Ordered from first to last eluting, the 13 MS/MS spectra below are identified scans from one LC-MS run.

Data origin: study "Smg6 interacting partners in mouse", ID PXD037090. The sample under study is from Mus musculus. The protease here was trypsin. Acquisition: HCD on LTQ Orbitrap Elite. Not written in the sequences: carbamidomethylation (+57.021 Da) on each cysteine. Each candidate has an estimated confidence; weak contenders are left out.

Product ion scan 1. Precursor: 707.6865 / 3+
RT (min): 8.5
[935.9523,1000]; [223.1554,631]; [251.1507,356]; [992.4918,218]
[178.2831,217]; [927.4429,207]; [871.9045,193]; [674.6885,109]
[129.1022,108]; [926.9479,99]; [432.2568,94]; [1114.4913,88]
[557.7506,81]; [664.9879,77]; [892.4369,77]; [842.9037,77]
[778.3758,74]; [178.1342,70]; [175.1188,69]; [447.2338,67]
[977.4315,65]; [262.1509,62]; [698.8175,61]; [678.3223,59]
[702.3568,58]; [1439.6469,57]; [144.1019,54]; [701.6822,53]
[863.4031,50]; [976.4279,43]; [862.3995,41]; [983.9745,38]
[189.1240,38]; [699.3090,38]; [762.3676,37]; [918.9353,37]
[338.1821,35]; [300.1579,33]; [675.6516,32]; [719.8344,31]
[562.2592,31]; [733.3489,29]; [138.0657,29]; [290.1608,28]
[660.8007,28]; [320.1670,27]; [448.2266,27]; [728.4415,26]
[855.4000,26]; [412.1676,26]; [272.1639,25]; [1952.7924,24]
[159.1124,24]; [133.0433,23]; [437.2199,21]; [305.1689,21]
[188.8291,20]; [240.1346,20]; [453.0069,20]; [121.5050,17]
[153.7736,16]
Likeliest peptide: HISVESLHGNREQSDREK
Confidence: fairly confident, 90%
Other possibilities: nothing close
Peak identities:
* 129.1022 = y1-H2O
* 223.1554 = a2
* 251.1507 = b2
* 320.1670 = b3-H2O
* 338.1821 = b3
* 432.2568 = y3
* 678.3223 = y11++
* 701.6822 = precursor-H2O+++
* 762.3676 = y6
* 778.3758 = y13++
* 842.9037 = y14++
* 892.4369 = y15++
* 926.9479 = y16-H2O++
* 927.4429 = y16-NH3++
* 935.9523 = y16++
* 983.9745 = y17-NH3++
* 992.4918 = y17++

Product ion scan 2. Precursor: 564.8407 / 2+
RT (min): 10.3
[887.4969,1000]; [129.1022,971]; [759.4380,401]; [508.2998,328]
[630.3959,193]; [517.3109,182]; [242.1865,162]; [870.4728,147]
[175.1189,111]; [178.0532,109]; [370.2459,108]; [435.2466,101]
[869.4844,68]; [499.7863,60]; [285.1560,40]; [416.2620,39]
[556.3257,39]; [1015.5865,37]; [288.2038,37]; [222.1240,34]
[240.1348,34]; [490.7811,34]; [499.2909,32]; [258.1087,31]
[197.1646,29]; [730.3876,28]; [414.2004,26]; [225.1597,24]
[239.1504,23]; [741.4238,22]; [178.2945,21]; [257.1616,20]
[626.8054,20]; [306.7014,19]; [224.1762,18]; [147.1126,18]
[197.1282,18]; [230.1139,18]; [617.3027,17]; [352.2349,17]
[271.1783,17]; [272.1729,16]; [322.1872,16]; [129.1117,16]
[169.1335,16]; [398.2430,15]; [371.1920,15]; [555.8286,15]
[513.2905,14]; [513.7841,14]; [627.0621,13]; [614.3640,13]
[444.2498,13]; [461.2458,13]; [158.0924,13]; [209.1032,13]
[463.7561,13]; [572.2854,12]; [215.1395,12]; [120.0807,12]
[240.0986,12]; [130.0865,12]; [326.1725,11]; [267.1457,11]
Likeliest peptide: IKQEITQLR
Confidence: confident, 99%
Other possibilities: nothing close
Peak identities:
* 158.0924 = y1-NH3
* 175.1189 = y1
* 197.1282 = internal IT-H2O
* 215.1395 = internal IT
* 224.1762 = b2-H2O
* 225.1597 = b2-NH3
* 230.1139 = internal TQ
* 240.0986 = internal QE-H2O
* 242.1865 = b2
* 257.1616 = internal KQ
* 258.1087 = internal QE
* 271.1783 = y2-NH3
* 288.2038 = y2
* 352.2349 = b3-H2O
* 370.2459 = b3
* 371.1920 = internal QEI
* 416.2620 = y3
* 435.2466 = y7-H2O++
* 444.2498 = y7++
* 499.2909 = b4
* 499.7863 = y8-NH3++
* 508.2998 = y8++
* 517.3109 = y4
* 556.3257 = precursor-NH3++
* 630.3959 = y5
* 741.4238 = y6-H2O
* 759.4380 = y6
* 869.4844 = y7-H2O
* 870.4728 = y7-NH3
* 887.4969 = y7
* 1015.5865 = y8

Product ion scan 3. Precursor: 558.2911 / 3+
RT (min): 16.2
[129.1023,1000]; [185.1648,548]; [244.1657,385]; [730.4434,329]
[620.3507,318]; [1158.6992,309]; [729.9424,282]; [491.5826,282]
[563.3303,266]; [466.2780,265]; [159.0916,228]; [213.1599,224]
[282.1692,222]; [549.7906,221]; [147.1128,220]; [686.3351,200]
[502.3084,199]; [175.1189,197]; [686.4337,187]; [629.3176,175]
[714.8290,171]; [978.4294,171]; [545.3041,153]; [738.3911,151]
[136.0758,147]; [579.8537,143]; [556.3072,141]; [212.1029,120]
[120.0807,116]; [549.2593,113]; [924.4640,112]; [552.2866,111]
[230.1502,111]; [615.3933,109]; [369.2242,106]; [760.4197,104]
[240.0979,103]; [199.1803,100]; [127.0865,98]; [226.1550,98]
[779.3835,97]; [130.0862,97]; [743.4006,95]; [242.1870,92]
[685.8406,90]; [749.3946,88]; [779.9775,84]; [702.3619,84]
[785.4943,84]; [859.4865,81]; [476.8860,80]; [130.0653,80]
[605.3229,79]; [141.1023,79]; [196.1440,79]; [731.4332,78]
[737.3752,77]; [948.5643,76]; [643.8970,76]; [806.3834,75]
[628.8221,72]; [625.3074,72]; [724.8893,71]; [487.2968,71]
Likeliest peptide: KFGGPPPGWEGPPPPR
Confidence: fairly confident, 90%
Other possibilities: nothing close
Peak identities:
* 120.0807 = F immonium
* 159.0916 = W immonium
* 175.1189 = y1
* 212.1029 = internal GGP
* 282.1692 = y5++
* 369.2242 = y3
* 466.2780 = y4
* 552.2866 = precursor-H2O+++
* 563.3303 = y5
* 620.3507 = y6
* 738.3911 = b8
* 749.3946 = y7
* 924.4640 = b9

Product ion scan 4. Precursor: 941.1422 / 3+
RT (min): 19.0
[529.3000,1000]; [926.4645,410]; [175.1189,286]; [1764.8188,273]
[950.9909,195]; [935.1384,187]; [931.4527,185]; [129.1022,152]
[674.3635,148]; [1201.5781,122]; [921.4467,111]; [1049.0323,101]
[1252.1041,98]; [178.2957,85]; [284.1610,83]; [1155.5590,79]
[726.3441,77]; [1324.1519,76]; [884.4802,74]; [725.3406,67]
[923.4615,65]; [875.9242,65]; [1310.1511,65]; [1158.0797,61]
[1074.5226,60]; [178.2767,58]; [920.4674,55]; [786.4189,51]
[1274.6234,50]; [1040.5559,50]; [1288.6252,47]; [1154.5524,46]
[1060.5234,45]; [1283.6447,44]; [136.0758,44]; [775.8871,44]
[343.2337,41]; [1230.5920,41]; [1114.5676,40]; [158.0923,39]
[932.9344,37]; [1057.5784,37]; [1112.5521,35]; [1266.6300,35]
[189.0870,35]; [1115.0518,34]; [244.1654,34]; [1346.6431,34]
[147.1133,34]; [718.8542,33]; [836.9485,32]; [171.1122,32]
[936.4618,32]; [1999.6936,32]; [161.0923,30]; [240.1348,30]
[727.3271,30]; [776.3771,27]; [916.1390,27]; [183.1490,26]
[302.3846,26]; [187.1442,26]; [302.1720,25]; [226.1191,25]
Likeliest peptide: TSLTSSMGRPMTGTIQDGVARPMTAVR
Confidence: fairly confident, 90%
Other possibilities: nothing close
Peak identities:
* 158.0923 = y1-NH3
* 161.0923 = a2
* 171.1122 = internal VA
* 175.1189 = y1
* 189.0870 = b2
* 284.1610 = b3-H2O
* 302.1720 = b3
* 529.3000 = y10++
* 674.3635 = y6
* 786.4189 = y15++
* 836.9485 = y16++
* 884.4802 = y8-NH3
* 921.4467 = b9
* 935.1384 = precursor-H2O+++
* 950.9909 = y18++
* 1040.5559 = y10-NH3
* 1049.0323 = y20-NH3++
* 1074.5226 = b21++
* 1114.5676 = y21-NH3++
* 1158.0797 = y22-NH3++
* 1201.5781 = y23-NH3++
* 1230.5920 = b24-NH3++
* 1252.1041 = y24-NH3++
* 1274.6234 = b25++
* 1283.6447 = y12-NH3
* 1324.1519 = b26++
* 1764.8188 = b17

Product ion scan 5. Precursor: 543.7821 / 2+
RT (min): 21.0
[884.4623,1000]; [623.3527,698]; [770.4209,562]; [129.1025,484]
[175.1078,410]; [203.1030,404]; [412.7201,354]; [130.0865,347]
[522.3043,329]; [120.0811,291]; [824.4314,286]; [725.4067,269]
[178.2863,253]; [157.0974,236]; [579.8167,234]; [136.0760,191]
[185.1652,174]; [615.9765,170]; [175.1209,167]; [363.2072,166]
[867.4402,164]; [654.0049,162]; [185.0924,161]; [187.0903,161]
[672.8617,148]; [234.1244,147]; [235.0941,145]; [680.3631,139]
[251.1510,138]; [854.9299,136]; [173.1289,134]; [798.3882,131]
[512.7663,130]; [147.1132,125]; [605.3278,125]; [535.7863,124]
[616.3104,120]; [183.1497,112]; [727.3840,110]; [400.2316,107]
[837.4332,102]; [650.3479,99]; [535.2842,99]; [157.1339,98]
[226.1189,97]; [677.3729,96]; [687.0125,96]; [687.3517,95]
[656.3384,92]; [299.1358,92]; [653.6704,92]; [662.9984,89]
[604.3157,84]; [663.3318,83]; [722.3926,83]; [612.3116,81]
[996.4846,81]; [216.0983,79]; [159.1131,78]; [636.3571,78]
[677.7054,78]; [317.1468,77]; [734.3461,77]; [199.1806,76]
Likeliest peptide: TTNFTSFIR
Confidence: confident, 99%
Other possibilities: nothing close
Peak identities:
* 120.0811 = F immonium
* 175.1078 = a2
* 175.1209 = y1
* 185.0924 = b2-H2O
* 203.1030 = b2
* 299.1358 = b3-H2O
* 317.1468 = b3
* 522.3043 = y4
* 623.3527 = y5
* 770.4209 = y6
* 867.4402 = y7-NH3
* 884.4623 = y7

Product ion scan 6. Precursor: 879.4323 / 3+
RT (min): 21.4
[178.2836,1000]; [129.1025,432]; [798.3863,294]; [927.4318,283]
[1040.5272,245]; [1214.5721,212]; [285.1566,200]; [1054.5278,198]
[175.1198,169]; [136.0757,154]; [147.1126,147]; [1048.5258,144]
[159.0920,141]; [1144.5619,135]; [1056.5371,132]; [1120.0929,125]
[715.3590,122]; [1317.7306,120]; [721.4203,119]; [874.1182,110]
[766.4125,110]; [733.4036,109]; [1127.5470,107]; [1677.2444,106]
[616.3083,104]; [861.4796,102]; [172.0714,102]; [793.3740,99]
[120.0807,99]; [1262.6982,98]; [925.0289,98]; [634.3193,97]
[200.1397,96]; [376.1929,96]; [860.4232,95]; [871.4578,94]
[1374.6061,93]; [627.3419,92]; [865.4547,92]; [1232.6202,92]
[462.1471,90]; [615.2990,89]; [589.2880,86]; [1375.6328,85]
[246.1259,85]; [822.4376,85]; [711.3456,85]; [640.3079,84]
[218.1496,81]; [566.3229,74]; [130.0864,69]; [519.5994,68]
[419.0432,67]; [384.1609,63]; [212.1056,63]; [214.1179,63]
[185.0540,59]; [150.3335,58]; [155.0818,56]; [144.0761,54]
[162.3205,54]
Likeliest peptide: KAIEKYSESLLCSSLESATYSNR
Confidence: fairly confident, 90%
Other possibilities: nothing close
Peak identities:
* 136.0757 = Y immonium
* 175.1198 = y1
* 200.1397 = b2
* 376.1929 = y3
* 640.3079 = y5
* 711.3456 = y6
* 798.3863 = y7
* 927.4318 = y8
* 1040.5272 = b19-H2O++
* 1127.5470 = y10
* 1214.5721 = y11
* 1262.6982 = b11
* 1374.6061 = y12

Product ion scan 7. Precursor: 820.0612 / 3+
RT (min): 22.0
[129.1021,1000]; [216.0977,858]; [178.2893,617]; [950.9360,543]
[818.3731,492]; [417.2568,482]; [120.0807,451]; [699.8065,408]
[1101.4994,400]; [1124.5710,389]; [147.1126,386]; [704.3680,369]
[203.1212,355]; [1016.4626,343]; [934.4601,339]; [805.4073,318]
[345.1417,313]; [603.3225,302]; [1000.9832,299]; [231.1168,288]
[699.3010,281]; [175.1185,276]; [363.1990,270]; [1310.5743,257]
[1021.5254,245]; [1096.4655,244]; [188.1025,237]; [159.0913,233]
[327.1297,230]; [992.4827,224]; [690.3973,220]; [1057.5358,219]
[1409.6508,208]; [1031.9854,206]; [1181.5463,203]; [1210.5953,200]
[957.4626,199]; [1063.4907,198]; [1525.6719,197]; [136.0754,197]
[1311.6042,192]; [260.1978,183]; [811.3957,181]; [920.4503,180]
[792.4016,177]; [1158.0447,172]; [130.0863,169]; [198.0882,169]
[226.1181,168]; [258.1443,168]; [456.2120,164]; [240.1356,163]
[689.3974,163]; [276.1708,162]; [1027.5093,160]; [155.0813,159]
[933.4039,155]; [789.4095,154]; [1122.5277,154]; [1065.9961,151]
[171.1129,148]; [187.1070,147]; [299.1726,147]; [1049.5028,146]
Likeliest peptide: NTEISFKLGEEFEETTADNRK
Confidence: confident, 99%
Other possibilities: nothing close
Peak identities:
* 120.0807 = F immonium
* 129.1021 = y1-H2O
* 130.0863 = y1-NH3
* 147.1126 = y1
* 188.1025 = a2
* 198.0882 = b2-H2O
* 216.0977 = b2
* 327.1297 = b3-H2O
* 345.1417 = b3
* 417.2568 = y3
* 603.3225 = y5
* 704.3680 = y6
* 805.4073 = y7
* 818.3731 = b14-H2O++
* 934.4601 = y8
* 957.4626 = y16++
* 1000.9832 = y17++
* 1057.5358 = y18++
* 1063.4907 = y9
* 1525.6719 = y13

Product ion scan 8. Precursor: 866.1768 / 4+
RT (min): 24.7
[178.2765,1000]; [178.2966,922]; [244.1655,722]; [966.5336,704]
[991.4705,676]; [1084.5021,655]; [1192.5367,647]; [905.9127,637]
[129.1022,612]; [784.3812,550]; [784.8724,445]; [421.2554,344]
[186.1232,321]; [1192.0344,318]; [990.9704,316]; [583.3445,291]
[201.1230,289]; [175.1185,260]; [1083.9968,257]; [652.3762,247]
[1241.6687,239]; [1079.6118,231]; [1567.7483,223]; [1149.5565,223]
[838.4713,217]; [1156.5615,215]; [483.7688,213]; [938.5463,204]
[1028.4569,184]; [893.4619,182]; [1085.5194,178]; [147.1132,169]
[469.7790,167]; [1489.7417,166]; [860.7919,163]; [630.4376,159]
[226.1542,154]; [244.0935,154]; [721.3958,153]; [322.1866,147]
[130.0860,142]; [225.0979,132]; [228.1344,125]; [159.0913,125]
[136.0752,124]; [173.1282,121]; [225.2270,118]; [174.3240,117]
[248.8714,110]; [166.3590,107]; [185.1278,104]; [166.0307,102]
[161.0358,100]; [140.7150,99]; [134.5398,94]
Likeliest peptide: GIREPVSVGALSEGEGLGADGPEQKEDTFDVFR
Confidence: fairly confident, 90%
Other possibilities: nothing close
Peak identities:
* 175.1185 = y1
* 228.1344 = internal VGA
* 244.0935 = internal GEG
* 322.1866 = y2
* 421.2554 = y3
* 483.7688 = b10++
* 652.3762 = b6
* 721.3958 = b7-H2O
* 838.4713 = b8
* 905.9127 = y16++
* 966.5336 = b10
* 990.9704 = y18++
* 991.4705 = y18++ iso1
* 1028.4569 = y8
* 1079.6118 = b11
* 1083.9968 = y20++
* 1084.5021 = y20++ iso1
* 1156.5615 = y9
* 1192.0344 = y22++
* 1192.5367 = y22++ iso1
* 1567.7483 = y13

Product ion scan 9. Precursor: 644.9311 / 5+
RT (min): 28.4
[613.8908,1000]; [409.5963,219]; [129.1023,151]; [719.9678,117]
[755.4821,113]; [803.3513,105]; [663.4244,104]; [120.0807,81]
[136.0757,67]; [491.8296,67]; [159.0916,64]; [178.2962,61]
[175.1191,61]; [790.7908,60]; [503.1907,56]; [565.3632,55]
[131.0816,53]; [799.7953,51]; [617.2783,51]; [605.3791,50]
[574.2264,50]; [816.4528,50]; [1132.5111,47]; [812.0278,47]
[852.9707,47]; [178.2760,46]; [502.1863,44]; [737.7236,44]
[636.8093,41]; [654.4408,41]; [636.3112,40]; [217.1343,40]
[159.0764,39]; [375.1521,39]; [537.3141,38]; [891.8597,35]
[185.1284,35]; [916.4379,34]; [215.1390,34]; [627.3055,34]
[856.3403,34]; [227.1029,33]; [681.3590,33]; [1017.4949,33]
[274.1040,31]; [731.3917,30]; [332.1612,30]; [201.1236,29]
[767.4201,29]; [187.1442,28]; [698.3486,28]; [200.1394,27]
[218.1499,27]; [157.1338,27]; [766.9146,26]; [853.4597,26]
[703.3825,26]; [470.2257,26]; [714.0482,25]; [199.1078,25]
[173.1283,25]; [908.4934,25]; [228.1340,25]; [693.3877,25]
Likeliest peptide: DGNCTDCIKDCTSALALVPFSIKPLLRR
Confidence: fairly confident, 90%
Other possibilities: nothing close
Peak identities:
* 120.0807 = F immonium
* 131.0816 = internal SA-CO
* 157.1338 = internal AL-CO
* 159.0764 = internal SA
* 173.1283 = internal SI-CO
* 175.1191 = y1
* 185.1284 = internal AL
* 201.1236 = internal SI
* 332.1612 = internal PFS
* 409.5963 = y10+++
* 491.8296 = y8++
* 565.3632 = y9++
* 605.3791 = y10-NH3++
* 613.8908 = y10++
* 654.4408 = y5
* 663.4244 = y11++
* 719.9678 = y12++
* 755.4821 = y13++
* 790.7908 = b14-H2O++
* 799.7953 = b14++
* 812.0278 = y14++
* 856.3403 = b15++
* 891.8597 = b16++

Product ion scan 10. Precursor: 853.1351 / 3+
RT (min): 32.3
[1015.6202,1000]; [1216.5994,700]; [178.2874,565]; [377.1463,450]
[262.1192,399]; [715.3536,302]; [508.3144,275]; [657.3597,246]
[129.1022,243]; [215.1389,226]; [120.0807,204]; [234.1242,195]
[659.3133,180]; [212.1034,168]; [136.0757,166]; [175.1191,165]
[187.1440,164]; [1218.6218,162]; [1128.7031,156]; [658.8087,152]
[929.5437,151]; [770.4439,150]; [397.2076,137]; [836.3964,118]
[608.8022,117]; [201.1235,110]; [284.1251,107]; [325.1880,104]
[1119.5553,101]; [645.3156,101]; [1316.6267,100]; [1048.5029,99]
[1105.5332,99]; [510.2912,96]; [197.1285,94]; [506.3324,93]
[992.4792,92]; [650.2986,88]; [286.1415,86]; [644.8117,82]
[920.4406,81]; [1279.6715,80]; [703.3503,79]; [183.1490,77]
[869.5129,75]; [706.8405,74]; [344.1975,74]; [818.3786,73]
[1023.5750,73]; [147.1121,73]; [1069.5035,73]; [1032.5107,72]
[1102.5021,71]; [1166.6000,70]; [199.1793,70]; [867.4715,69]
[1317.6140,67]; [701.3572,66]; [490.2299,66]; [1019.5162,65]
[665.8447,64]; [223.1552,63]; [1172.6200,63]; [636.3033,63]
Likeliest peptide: ITFEKEGDQGPNIIPADIIFIVK
Confidence: fairly confident, 90%
Other possibilities: nothing close
Peak identities:
* 120.0807 = F immonium
* 129.1022 = y1-H2O
* 147.1121 = y1
* 187.1440 = a2
* 197.1285 = b2-H2O
* 215.1389 = b2
* 284.1251 = internal PAD
* 325.1880 = internal PNI
* 344.1975 = b3-H2O
* 397.2076 = internal IPAD
* 506.3324 = y4
* 508.3144 = y9++
* 510.2912 = internal PADII
* 650.2986 = b12-NH3++
* 657.3597 = internal PADIIF
* 658.8087 = b12++
* 659.3133 = b12++ iso1
* 706.8405 = b13-NH3++
* 715.3536 = b13++
* 920.4406 = b8
* 1015.6202 = y9
* 1048.5029 = b9
* 1105.5332 = b10
* 1128.7031 = y10
* 1316.6267 = b12

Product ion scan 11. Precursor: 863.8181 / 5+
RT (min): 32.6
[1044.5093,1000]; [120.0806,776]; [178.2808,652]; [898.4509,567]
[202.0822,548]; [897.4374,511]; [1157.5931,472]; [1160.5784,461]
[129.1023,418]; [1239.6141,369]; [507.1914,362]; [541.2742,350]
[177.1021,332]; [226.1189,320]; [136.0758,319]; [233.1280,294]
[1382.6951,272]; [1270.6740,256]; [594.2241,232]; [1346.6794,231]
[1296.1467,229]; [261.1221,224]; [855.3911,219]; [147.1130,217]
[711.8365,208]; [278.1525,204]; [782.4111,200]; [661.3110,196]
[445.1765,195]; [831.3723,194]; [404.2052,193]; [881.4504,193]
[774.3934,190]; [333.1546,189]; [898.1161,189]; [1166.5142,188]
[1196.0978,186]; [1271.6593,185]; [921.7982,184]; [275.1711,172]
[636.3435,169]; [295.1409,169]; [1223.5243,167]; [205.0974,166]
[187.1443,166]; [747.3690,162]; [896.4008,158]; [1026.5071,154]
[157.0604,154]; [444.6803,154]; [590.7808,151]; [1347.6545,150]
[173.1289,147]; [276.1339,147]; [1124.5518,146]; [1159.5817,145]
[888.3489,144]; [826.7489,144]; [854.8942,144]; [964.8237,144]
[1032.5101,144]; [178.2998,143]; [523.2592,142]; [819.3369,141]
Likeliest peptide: SNPYMDSPQSIGFQATISAPHMHAYALELLFDQLHEGAK
Confidence: fairly confident, 90%
Other possibilities: nothing close
Peak identities:
* 120.0806 = F immonium
* 129.1023 = y1-H2O
* 136.0758 = Y immonium
* 147.1130 = y1
* 177.1021 = internal GF-CO
* 202.0822 = b2
* 205.0974 = internal GF
* 226.1189 = internal PQ
* 233.1280 = internal PY-CO
* 261.1221 = internal PY
* 275.1711 = y3
* 276.1339 = internal FQ
* 333.1546 = internal GFQ
* 445.1765 = b4-NH3
* 507.1914 = internal PYMD
* 523.2592 = y5-H2O
* 541.2742 = y5
* 594.2241 = internal PYMDS
* 636.3435 = y6-H2O
* 782.4111 = y7
* 826.7489 = y22+++
* 897.4374 = y8
* 898.1161 = y24+++
* 898.4509 = y24+++ iso1
* 921.7982 = y25+++
* 1026.5071 = y9-H2O
* 1032.5101 = y28+++
* 1044.5093 = y9
* 1157.5931 = y10
* 1160.5784 = y20++
* 1196.0978 = y21++
* 1239.6141 = y22++
* 1270.6740 = y11
* 1296.1467 = y23++
* 1346.6794 = y24++
* 1347.6545 = b36+++
* 1382.6951 = y12-NH3

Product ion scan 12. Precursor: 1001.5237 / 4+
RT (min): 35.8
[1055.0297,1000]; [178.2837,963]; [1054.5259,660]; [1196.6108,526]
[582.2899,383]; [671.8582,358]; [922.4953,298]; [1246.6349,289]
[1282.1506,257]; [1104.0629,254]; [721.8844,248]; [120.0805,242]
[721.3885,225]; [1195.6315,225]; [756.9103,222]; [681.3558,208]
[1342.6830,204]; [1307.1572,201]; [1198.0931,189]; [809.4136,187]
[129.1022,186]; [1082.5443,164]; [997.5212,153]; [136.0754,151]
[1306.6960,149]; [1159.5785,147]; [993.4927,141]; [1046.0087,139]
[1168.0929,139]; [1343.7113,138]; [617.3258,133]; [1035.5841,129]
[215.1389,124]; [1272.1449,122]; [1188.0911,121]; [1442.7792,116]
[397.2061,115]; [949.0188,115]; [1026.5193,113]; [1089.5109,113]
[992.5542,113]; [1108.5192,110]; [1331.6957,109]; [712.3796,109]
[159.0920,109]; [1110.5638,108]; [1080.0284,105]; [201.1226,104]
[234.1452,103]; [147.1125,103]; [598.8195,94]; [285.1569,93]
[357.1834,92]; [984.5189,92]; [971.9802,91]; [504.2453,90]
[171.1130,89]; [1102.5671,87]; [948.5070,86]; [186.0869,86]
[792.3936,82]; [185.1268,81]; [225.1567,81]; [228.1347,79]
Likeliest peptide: LAGDFLKSSYLFVAVGQVGGACRDVQQTILQVGQYSK
Confidence: confident, 99%
Other possibilities: nothing close
Peak identities:
* 120.0805 = F immonium
* 129.1022 = y1-H2O
* 136.0754 = Y immonium
* 147.1125 = y1
* 171.1130 = internal VA
* 185.1268 = b2
* 186.0869 = internal GQ
* 215.1389 = internal TI
* 228.1347 = internal QV
* 234.1452 = y2
* 285.1569 = internal VGQ
* 357.1834 = b4
* 397.2061 = y3
* 504.2453 = b5
* 582.2899 = y5
* 617.3258 = b6
* 671.8582 = b12++
* 681.3558 = y6
* 712.3796 = b13-H2O++
* 721.3885 = b13++
* 721.8844 = b13++ iso1
* 756.9103 = b14++
* 792.3936 = y7-NH3
* 809.4136 = y7
* 922.4953 = y8
* 948.5070 = b18++
* 997.5212 = y17++
* 1035.5841 = y9
* 1046.0087 = y19-NH3++
* 1054.5259 = y19++
* 1055.0297 = y19++ iso1
* 1082.5443 = b10
* 1104.0629 = y20++
* 1159.5785 = y21-NH3++
* 1168.0929 = y21++
* 1188.0911 = y22-NH3++
* 1195.6315 = b11
* 1196.6108 = y22++
* 1342.6830 = b12

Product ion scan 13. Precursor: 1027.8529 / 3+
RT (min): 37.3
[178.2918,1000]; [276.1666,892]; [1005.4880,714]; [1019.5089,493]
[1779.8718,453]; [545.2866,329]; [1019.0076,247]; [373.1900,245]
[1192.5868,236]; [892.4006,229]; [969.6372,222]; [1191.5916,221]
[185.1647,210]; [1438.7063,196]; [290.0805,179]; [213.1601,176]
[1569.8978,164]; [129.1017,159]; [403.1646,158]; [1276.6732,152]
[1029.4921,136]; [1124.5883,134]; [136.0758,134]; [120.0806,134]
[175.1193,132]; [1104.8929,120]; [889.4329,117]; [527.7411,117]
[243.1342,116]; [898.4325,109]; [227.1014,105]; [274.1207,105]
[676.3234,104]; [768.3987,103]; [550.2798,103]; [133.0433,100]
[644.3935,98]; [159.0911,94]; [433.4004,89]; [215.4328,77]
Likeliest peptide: LCVLDLSHNALSDPEILSVLESMPCLR
Confidence: fairly confident, 90%
Other possibilities: nothing close
Peak identities:
* 133.0433 = C(cam) immonium
* 175.1193 = y1
* 274.1207 = b2
* 373.1900 = b3
* 545.2866 = y4
* 676.3234 = y5
* 889.4329 = b16++
* 892.4006 = y7
* 1005.4880 = y8
* 1191.5916 = y10
* 1192.5868 = y10 iso1
* 1438.7063 = b13